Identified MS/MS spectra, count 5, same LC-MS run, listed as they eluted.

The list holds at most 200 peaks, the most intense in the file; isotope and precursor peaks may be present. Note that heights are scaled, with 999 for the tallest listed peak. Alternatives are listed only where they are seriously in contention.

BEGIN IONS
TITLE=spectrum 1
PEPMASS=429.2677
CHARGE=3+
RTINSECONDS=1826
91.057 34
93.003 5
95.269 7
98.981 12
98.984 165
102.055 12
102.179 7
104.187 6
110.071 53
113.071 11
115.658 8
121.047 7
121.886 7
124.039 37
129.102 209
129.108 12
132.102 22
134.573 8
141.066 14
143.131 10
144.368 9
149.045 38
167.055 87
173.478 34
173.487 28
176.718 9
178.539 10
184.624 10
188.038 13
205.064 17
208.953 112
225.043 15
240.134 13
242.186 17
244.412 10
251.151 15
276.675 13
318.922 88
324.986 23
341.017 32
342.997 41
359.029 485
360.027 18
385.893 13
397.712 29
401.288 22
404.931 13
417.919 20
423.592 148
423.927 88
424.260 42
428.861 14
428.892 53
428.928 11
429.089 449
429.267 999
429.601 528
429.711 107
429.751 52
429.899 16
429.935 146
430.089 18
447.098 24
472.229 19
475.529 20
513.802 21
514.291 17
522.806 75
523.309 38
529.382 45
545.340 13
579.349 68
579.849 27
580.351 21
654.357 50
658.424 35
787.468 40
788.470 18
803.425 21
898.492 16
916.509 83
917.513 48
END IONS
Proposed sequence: KLKEEEKRLL (secure)
Modified residues: none; Calculated mass: 1284.7765 Da; Mass error: +3.7 ppm; Share of listed intensity explained: 46%; Protein match: Clusterin-associated protein 1 (CLUAP1, Q96AJ1); Order not shown by the fragments: R8-L9
Ions assigned: imm. E = 102.055 | y1 = 132.102 | b2 = 242.186 | y3 = 401.288 | parent-NH3+++ = 423.592 | parent-NH3+++ iso1 = 423.927 | parent-NH3+++ iso2 = 424.260 | parent+++ = 429.267 | parent+++ iso1 = 429.601 | y8-H2O++ = 513.802 | y8-NH3++ = 514.291 | y8++ = 522.806 | y8++ iso1 = 523.309 | y4 = 529.382 | y9++ = 579.349 | y9++ iso1 = 579.849 | y9++ iso2 = 580.351 | y5 = 658.424 | y6 = 787.468 | y6 iso1 = 788.470 | y7-H2O = 898.492 | y7 = 916.509 | y7 iso1 = 917.513

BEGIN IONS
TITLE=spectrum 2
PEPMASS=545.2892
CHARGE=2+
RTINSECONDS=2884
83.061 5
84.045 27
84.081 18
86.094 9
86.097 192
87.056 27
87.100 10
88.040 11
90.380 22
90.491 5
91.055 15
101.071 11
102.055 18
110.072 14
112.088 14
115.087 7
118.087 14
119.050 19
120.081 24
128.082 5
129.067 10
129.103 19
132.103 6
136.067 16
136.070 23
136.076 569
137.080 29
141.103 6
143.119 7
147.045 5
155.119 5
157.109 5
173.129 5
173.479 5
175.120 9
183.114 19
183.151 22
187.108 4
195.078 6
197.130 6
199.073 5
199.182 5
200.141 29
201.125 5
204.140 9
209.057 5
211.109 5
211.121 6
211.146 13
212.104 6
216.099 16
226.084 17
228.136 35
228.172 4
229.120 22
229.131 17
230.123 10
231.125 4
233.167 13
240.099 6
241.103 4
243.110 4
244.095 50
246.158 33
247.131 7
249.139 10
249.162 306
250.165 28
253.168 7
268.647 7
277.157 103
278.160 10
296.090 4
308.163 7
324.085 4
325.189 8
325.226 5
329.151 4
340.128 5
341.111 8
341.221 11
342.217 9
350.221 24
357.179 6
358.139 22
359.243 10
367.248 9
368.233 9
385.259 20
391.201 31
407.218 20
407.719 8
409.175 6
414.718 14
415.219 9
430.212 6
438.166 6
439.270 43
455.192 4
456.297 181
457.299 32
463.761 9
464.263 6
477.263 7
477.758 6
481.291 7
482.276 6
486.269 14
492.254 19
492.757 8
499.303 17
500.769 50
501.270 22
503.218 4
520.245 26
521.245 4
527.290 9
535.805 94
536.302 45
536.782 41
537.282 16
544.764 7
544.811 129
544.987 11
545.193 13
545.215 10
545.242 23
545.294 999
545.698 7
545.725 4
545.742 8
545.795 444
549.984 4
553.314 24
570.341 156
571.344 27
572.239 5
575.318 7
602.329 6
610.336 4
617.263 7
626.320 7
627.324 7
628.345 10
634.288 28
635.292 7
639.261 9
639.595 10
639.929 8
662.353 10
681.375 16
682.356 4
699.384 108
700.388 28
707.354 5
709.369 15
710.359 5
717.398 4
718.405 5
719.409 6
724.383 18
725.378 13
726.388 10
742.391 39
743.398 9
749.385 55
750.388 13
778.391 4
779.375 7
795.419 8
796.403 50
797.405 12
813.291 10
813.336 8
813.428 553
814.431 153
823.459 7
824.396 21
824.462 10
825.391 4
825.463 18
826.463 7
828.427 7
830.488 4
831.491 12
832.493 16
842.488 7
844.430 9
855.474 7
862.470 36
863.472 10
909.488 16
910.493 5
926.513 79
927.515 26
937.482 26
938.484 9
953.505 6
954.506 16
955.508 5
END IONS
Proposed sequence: YLNENPLRA (secure)
Modified residues: none; Calculated mass: 1088.5615 Da; Mass error: +2.2 ppm; Share of listed intensity explained: 68%; Order not shown by the fragments: none
Ions assigned: imm. E-H2O = 84.045 | imm. L/I = 86.097 | imm. N = 87.056 | imm. L/I iso1 = 87.100 | imm. E = 102.055 | imm. R-NH3 = 112.088 | imm. Y = 136.076 | imm. Y iso1 = 137.080 | int(PL-CO) = 183.151 | int(PL) = 211.146 | int(NP) = 212.104 | int(NE-CO) = 216.099 | int(NE-H2O) = 226.084 | y2-NH3 = 229.131 | int(NE) = 244.095 | y2 = 246.158 | a2 = 249.162 | a2 iso1 = 250.165 | b2 = 277.157 | b2 iso1 = 278.160 | int(NPL) = 325.189 | int(NEN-H2O) = 340.128 | y3-NH3 = 342.217 | int(LNE) = 357.179 | int(NEN) = 358.139 | y3 = 359.243 | int(PLR) = 367.248 | b3 = 391.201 | y7++ = 407.218 | y7++ iso1 = 407.719 | y4-NH3 = 439.270 | int(NENP) = 455.192 | y4 = 456.297 | y4 iso1 = 457.299 | y8++ = 463.761 | y8++ iso1 = 464.263 | int(NPLR) = 481.291 | b8-NH3++ = 492.254 | b8-NH3++ iso1 = 492.757 | b8++ = 500.769 | b8++ iso1 = 501.270 | b4-NH3 = 503.218 | b4 = 520.245 | b4 iso1 = 521.245 | parent-NH3++ = 536.782 | parent-NH3++ iso1 = 537.282 | parent++ = 545.294 | y5-NH3 = 553.314 | y5 = 570.341 | y5 iso1 = 571.344 | b5-NH3 = 617.263 | b5 = 634.288 | b5 iso1 = 635.292 | y6-H2O = 681.375 | y6-NH3 = 682.356 | y6 = 699.384 | y6 iso1 = 700.388 | y7-H2O = 795.419 | y7-NH3 = 796.403 | y7-NH3 iso1 = 797.405 | y7 = 813.428 | y7 iso1 = 814.431 | b7 = 844.430 | y8-NH3 = 909.488 | y8-NH3 iso1 = 910.493 | y8 = 926.513 | y8 iso1 = 927.515
Likely interfering peptide: NLISSGIRET (2+, m/z 545.30): b2 = 228.136 | b3 = 341.221 | y5 = 575.318 | y6 = 662.353 | y7 = 749.385 | y8 = 862.470

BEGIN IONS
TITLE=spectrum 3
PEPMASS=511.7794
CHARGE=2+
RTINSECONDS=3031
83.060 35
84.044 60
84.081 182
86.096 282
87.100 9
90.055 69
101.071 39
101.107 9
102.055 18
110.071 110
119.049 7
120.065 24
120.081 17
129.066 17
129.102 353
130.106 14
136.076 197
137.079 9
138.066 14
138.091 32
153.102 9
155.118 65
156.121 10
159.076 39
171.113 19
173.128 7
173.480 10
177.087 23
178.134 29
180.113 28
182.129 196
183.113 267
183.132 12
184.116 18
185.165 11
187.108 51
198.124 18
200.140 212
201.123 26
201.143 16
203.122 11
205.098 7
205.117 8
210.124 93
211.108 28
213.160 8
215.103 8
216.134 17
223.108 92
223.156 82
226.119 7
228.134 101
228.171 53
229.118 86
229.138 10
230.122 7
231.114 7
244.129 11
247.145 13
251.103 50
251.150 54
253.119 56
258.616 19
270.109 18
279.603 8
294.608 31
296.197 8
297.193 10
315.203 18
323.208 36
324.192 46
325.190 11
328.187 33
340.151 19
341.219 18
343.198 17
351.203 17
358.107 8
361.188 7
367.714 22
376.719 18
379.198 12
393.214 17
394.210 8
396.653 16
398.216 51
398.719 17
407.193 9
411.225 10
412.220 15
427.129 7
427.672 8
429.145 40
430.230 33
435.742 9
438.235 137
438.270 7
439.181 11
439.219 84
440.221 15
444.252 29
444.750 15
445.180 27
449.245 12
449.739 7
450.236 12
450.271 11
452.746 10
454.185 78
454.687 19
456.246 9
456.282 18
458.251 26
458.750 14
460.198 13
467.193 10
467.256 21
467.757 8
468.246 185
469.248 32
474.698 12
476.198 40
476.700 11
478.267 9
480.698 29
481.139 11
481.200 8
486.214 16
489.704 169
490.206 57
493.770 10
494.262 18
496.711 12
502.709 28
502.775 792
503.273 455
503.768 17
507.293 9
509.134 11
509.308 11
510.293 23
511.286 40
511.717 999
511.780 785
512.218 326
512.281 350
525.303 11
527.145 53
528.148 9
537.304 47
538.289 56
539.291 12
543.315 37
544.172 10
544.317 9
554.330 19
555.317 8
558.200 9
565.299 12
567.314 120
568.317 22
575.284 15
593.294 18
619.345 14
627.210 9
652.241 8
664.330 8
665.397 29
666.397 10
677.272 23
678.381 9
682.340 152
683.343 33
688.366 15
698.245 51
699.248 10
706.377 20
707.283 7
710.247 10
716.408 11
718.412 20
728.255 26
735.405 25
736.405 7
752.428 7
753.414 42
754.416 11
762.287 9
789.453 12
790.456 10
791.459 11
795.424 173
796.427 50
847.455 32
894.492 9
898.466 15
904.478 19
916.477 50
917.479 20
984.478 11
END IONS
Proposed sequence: QVLDVKSYA (secure)
Modified residues: none; Calculated mass: 1021.5444 Da; Mass error: -0.2 ppm; Share of listed intensity explained: 57%; Protein match: SUMO-activating enzyme subunit 2 (UBA2, Q9UBT2); Order not shown by the fragments: none
Ions assigned: imm. Q-NH3 = 84.044 | imm. K-NH3 = 84.081 | imm. L/I = 86.096 | imm. L/I iso1 = 87.100 | y1 = 90.055 | a1 = 101.071 | imm. K = 101.107 | imm. Y = 136.076 | imm. Y iso1 = 137.079 | int(VL-CO) = 185.165 | int(DV-CO) = 187.108 | int(KS-H2O) = 198.124 | a2 = 200.140 | int(LD-CO) = 201.123 | a2 iso1 = 201.143 | b2-H2O = 210.124 | b2-NH3 = 211.108 | int(VL) = 213.160 | int(DV) = 215.103 | int(KS) = 216.134 | int(SY-CO) = 223.108 | b2 = 228.134 | int(VK) = 228.171 | int(LD) = 229.118 | b2 iso1 = 229.138 | int(LD) iso1 = 230.122 | int(SY) = 251.103 | y2 = 253.119 | int(VKS-H2O) = 297.193 | int(VKS) = 315.203 | b3-H2O = 323.208 | b3-NH3 = 324.192 | int(VLD) = 328.187 | y3 = 340.151 | b3 = 341.219 | int(DVK) = 343.198 | int(KSY-H2O) = 361.188 | b7-H2O++ = 376.719 | int(KSY) = 379.198 | y7++ = 398.216 | y7++ iso1 = 398.719 | int(DVKS) = 430.230 | b4-H2O = 438.235 | b4-NH3 = 439.219 | b4-NH3 iso1 = 440.221 | y4-H2O = 450.236 | b4 = 456.246 | int(LDVK) = 456.282 | b8-H2O++ = 458.251 | b8-H2O++ iso1 = 458.750 | b8++ = 467.256 | b8++ iso1 = 467.757 | y4 = 468.246 | y4 iso1 = 469.248 | int(VKSY) = 478.267 | parent-H2O++ = 502.775 | parent-H2O++ iso1 = 503.273 | parent++ = 511.780 | parent++ iso1 = 512.281 | b5-H2O = 537.304 | b5-NH3 = 538.289 | b5-NH3 iso1 = 539.291 | b5 = 555.317 | y5 = 567.314 | y5 iso1 = 568.317 | y6-H2O = 664.330 | b6-H2O = 665.397 | b6-H2O iso1 = 666.397 | y6 = 682.340 | y6 iso1 = 683.343 | b7-H2O = 752.428 | b7-NH3 = 753.414 | b7-NH3 iso1 = 754.416 | y7 = 795.424 | y7 iso1 = 796.427 | y8 = 894.492 | b8-NH3 = 916.477 | b8-NH3 iso1 = 917.479
Likely interfering peptide: KLFTEVEGT (2+, m/z 512.27): y1 = 120.065 | y2 = 177.087 | b5 = 619.345 | b6 = 718.412 | b7 = 847.455 | b8 = 904.478

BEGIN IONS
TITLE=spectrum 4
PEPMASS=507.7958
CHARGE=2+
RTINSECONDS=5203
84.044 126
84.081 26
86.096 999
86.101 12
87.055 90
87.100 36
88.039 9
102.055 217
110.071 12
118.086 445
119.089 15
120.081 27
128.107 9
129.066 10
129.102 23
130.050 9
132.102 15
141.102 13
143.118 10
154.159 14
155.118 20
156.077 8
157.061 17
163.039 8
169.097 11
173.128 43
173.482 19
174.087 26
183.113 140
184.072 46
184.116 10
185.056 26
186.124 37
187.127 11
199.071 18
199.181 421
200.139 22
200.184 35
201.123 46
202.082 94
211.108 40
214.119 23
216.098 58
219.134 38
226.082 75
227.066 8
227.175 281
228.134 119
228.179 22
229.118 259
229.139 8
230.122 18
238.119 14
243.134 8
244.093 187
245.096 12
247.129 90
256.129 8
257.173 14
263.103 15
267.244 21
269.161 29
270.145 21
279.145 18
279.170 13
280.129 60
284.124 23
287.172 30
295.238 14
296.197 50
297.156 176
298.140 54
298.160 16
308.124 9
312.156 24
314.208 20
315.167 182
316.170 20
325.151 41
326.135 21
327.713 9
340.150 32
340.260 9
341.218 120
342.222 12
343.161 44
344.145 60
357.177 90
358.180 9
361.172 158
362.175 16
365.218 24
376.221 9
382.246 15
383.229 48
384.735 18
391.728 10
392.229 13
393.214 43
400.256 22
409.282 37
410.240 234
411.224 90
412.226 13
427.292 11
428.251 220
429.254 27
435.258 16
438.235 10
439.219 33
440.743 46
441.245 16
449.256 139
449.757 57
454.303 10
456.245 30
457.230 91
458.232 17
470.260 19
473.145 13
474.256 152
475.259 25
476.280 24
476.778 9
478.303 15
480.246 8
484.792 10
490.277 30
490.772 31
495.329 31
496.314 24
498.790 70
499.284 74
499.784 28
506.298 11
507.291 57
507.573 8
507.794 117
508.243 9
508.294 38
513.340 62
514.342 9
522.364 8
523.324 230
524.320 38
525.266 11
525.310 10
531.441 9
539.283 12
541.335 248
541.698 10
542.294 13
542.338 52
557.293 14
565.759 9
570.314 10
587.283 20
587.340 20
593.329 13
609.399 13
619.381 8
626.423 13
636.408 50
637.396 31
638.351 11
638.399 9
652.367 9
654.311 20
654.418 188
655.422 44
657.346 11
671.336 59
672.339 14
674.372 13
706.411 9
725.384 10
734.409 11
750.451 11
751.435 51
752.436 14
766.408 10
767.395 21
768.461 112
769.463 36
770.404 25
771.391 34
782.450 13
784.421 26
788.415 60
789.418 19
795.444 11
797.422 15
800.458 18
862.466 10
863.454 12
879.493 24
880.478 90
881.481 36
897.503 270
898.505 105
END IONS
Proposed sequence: IINSILNEV (secure)
Modified residues: none; Calculated mass: 1013.5757 Da; Mass error: +1.3 ppm; Share of listed intensity explained: 78%; Protein match: Polyamine-transporting ATPase 13A3 (ATP13A3, Q9H7F0); Order not shown by the fragments: none
Ions assigned: imm. E-H2O = 84.044 | imm. L/I = 86.096 | imm. N = 87.055 | imm. L/I iso1 = 87.100 | imm. E = 102.055 | y1 = 118.086 | y1 iso1 = 119.089 | int(SI-CO) = 173.128 | int(NS-CO) = 174.087 | int(SI-H2O) = 183.113 | int(NS-H2O) = 184.072 | int(SI-H2O) iso1 = 184.116 | a2 = 199.181 | int(IN-CO) = 200.139 | a2 iso1 = 200.184 | int(SI) = 201.123 | int(NS) = 202.082 | int(NE-CO) = 216.098 | int(NE-H2O) = 226.082 | b2 = 227.175 | int(IN) = 228.134 | b2 iso1 = 228.179 | y2-H2O = 229.118 | int(IN) iso1 = 229.139 | y2-H2O iso1 = 230.122 | int(NE) = 244.093 | int(NE) iso1 = 245.096 | y2 = 247.129 | int(SIL-H2O) = 296.197 | int(INS-H2O) = 297.156 | int(INS-H2O) iso1 = 298.160 | int(SIL) = 314.208 | int(INS) = 315.167 | int(INS) iso1 = 316.170 | b3 = 341.218 | b3 iso1 = 342.222 | y3-H2O = 343.161 | y3-NH3 = 344.145 | int(LNE) = 357.177 | int(LNE) iso1 = 358.180 | y3 = 361.172 | y3 iso1 = 362.175 | a4 = 400.256 | b4-H2O = 410.240 | b4-NH3 = 411.224 | b4-NH3 iso1 = 412.226 | b4 = 428.251 | b4 iso1 = 429.254 | y4-H2O = 456.245 | y4-NH3 = 457.230 | y4-NH3 iso1 = 458.232 | int(ILNE) = 470.260 | y4 = 474.256 | y4 iso1 = 475.259 | parent-H2O++ = 498.790 | parent-NH3++ = 499.284 | parent-NH3++ iso1 = 499.784 | parent++ = 507.794 | parent++ iso1 = 508.294 | a5 = 513.340 | a5 iso1 = 514.342 | b5-H2O = 523.324 | b5 = 541.335 | b5 iso1 = 542.338 | y5-NH3 = 570.314 | y5 = 587.340 | a6 = 626.423 | b6-H2O = 636.408 | b6-NH3 = 637.396 | b6-NH3 iso1 = 638.399 | b6 = 654.418 | b6 iso1 = 655.422 | y6-NH3 = 657.346 | y6 = 674.372 | b7-H2O = 750.451 | b7-NH3 = 751.435 | b7-NH3 iso1 = 752.436 | b7 = 768.461 | b7 iso1 = 769.463 | y7-H2O = 770.404 | y7-NH3 = 771.391 | y7 = 788.415 | y7 iso1 = 789.418 | b8-H2O = 879.493 | b8-NH3 = 880.478 | b8-NH3 iso1 = 881.481 | b8 = 897.503 | b8 iso1 = 898.505

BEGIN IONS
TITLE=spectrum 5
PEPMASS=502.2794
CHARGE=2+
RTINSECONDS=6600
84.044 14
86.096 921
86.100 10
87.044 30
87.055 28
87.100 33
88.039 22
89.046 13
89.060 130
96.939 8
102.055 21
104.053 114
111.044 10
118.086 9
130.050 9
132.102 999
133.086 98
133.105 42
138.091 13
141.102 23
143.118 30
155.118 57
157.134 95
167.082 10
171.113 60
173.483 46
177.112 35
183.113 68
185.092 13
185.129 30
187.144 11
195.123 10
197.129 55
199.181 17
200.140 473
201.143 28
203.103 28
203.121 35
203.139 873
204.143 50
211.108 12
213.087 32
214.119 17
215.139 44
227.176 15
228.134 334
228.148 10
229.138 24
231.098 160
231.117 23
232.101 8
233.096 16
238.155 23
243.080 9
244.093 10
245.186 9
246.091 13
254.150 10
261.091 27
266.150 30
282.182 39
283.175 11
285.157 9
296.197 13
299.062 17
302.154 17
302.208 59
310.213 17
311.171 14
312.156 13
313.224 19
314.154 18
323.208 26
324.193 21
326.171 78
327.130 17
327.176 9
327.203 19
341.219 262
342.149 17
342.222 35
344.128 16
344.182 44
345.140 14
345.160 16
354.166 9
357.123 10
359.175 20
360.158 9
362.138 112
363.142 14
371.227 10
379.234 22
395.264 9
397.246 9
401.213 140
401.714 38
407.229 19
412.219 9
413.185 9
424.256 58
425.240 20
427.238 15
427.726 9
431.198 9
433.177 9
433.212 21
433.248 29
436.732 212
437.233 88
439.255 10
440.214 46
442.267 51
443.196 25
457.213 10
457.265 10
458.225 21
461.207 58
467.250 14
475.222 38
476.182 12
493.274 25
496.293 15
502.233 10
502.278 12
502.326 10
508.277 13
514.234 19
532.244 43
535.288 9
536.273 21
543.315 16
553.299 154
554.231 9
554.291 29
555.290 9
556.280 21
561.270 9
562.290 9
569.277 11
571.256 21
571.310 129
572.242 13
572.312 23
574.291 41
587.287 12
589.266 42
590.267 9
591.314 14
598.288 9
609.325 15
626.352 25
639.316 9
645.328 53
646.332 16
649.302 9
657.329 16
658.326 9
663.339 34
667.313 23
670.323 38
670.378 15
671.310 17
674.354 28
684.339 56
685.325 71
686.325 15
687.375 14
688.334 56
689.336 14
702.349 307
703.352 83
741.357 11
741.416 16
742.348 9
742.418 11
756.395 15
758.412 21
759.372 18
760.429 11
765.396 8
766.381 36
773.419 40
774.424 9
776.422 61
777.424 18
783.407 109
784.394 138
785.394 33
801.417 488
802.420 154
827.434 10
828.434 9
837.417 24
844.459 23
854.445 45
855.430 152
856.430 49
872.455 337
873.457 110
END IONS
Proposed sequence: NLITEMVAL (secure)
Modified residues: none; Calculated mass: 1002.5420 Da; Mass error: +2.3 ppm; Share of listed intensity explained: 76%; Protein match: Splicing factor 1 (SF1, Q15637); Order not shown by the fragments: N1-L2
Ions assigned: imm. E-H2O = 84.044 | imm. L/I = 86.096 | a1 = 87.055 | imm. E = 102.055 | imm. M = 104.053 | y1 = 132.102 | y1 iso1 = 133.105 | int(VA-CO) = 143.118 | int(VA) = 171.113 | y2-H2O = 185.129 | int(IT-CO) = 187.144 | int(IT-H2O) = 197.129 | int(LI-CO) = 199.181 | a2 = 200.140 | a2 iso1 = 201.143 | int(TE-CO) = 203.103 | int(MV-CO) = 203.121 | y2 = 203.139 | y2 iso1 = 204.143 | b2-NH3 = 211.108 | int(TE-H2O) = 213.087 | int(IT) = 215.139 | int(LI) = 227.176 | b2 = 228.134 | b2 iso1 = 229.138 | int(TE) = 231.098 | int(MV) = 231.117 | int(TE) iso1 = 232.101 | int(EM-CO) = 233.096 | int(EM-H2O) = 243.080 | int(EM) = 261.091 | int(MVA) = 302.154 | y3 = 302.208 | a3 = 313.224 | b3-H2O = 323.208 | b3-NH3 = 324.193 | int(ITE-H2O) = 326.171 | int(ITE-H2O) iso1 = 327.176 | b3 = 341.219 | int(EMV-H2O) = 342.149 | b3 iso1 = 342.222 | int(TEM-H2O) = 344.128 | int(ITE) = 344.182 | int(EMV) = 360.158 | int(TEM) = 362.138 | int(TEM) iso1 = 363.142 | b4-H2O = 424.256 | b4-NH3 = 425.240 | int(EMVA) = 431.198 | y4 = 433.248 | b4 = 442.267 | int(LITE) = 457.265 | int(TEMV) = 461.207 | int(ITEM) = 475.222 | parent-H2O++ = 493.274 | parent++ = 502.278 | a5 = 543.315 | b5-H2O = 553.299 | y5 = 562.290 | b5 = 571.310 | b5 iso1 = 572.312 | y6-H2O = 645.328 | y6-H2O iso1 = 646.332 | y6 = 663.339 | a6 = 674.354 | b6-H2O = 684.339 | b6-NH3 = 685.325 | b6-NH3 iso1 = 686.325 | b6 = 702.349 | b6 iso1 = 703.352 | y7-H2O = 758.412 | a7 = 773.419 | a7 iso1 = 774.424 | y7 = 776.422 | y7 iso1 = 777.424 | b7-H2O = 783.407 | b7-NH3 = 784.394 | b7-NH3 iso1 = 785.394 | b7 = 801.417 | b7 iso1 = 802.420 | a8 = 844.459 | b8-H2O = 854.445 | b8-NH3 = 855.430 | b8-NH3 iso1 = 856.430 | b8 = 872.455 | b8 iso1 = 873.457

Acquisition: Derived from Homo sapiens. Conditions of this sample: run type: fraction series; strain: SK-N-MC expressing HLA-A*02:01; material: cells; health: Ewing sarcoma; treatment: interferon gamma; dose: 100 IU/mL; time: 24 h; extract: HLA class I peptides (bb7.2 immunoprecipitation); fraction: 6. Sample preparation did not include digestion with a protease. Fragmentation by HCD; spectra measured on Orbitrap Fusion.